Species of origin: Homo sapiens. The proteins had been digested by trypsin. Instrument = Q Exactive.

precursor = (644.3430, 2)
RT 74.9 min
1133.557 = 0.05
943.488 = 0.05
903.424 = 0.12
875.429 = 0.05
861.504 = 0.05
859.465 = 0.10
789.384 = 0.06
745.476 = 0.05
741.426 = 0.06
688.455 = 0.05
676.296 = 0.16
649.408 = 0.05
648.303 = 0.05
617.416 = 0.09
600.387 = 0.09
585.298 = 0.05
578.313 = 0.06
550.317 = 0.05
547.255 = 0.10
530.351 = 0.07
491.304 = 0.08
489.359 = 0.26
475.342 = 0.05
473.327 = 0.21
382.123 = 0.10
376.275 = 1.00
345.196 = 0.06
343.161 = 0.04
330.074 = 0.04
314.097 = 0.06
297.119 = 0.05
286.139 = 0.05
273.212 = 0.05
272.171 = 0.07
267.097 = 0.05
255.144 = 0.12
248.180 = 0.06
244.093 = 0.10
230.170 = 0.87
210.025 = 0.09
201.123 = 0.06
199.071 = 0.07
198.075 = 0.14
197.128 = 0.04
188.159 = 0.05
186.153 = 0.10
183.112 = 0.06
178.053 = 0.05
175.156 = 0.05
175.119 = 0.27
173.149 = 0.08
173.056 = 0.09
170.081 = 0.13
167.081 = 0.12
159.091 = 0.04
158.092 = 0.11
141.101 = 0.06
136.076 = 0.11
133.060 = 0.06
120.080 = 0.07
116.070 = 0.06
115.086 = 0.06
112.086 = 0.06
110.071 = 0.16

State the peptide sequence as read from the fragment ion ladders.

The 2+ precursor at m/z 644.3430 corresponds to a neutral mass of 1286.671 Da.

The y-ion series, read from the C-terminus, with a start of 19.018 (water plus a proton):
y1 175.119: +156.101 = R
y2 272.171: +97.052 = P
y ion 741.426: +469.255 = an open gap
y ion 943.488: +202.062 = maybe A + M, or D + S; order not shown
Gap between the last y ion and the whole peptide (MH+): 344.19 = a mass that would fit D, after taking off the terminal +229.16

We read the b series from the N-terminus, starting from a proton (1.007):
b1 345.196: +344.189 = a mass that would fit D, after taking off the terminal +229.16
b3 547.255: +202.059 = maybe A + M, or D + S; order not shown
b4 676.296: +129.041 = E
b5 789.384: +113.088 = L/I
b6 903.424: +114.040 = N
Last b ion to whole peptide (MH+, less water): 366.24 = an open gap

The complement of y 272.171 lies 113.09 from b 903.424: L/I

So far the sequence reads {344.189}{202.059}ELNLPR, with masses in place of the unread parts. L is written for L/I.

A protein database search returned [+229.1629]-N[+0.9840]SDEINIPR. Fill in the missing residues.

Gap 344.189 -> [+229.1629]-N[+0.9840] (344.190)
Gap 202.059 -> SD (202.059)
Peptide mass: 1286.667 Da (calculated).

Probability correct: 0.99
Fragment assignments:
  175.119 y(1)
  272.171 y(2)
  741.426 y(6)
  943.488 y(8)
  345.196 b(1)
  547.255 b(3)
  676.296 b(4)
  789.384 b(5)
  903.424 b(6)
  158.092 y(1)-NH3
  255.144 y(2)-NH3
  648.303 a(4)
  875.429 a(6)
  112.086 immonium R-NH3
  230.170 cleaved tag